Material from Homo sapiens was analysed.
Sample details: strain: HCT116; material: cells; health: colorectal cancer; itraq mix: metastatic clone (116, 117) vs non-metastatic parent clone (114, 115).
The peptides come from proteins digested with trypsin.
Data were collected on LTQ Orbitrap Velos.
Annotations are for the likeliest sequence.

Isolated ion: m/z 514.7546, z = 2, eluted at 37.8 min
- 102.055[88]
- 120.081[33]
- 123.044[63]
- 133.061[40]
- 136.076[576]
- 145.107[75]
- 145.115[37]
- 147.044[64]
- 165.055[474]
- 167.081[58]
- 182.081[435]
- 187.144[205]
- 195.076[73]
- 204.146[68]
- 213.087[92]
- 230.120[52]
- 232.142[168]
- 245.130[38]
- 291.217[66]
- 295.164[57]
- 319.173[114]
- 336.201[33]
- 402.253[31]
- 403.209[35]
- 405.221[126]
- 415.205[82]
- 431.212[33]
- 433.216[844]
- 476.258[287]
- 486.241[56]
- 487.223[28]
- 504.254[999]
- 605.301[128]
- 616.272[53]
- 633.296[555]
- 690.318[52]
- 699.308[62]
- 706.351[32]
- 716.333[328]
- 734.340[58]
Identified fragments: 504.254 = b4, 433.216 = b3, 136.076 = immonium Y, 633.296 = b5, 182.081 = y1, 716.333 = b6-H2O, 476.258 = a4, 232.142 = b1, 605.301 = a5, 405.221 = a3, 319.173 = b2, 102.055 = immonium E, 415.205 = b3-H2O, 204.146 = a1, 734.340 = b6, 295.164 = y2, 486.241 = b4-H2O, 616.272 = b5-NH3, 706.351 = a6, 487.223 = b4-NH3
Best hit: [+144.1021]-SSNAETLY [0.99]
Mods: an iTRAQ 4-plex tag on the N-terminus
Molecular formula: C41[13C]3H69N10[15N]O17
Protein match: Proteasome activator complex subunit 3 (PSME3, P61289)
Residues: 247-254
Taxon: Homo sapiens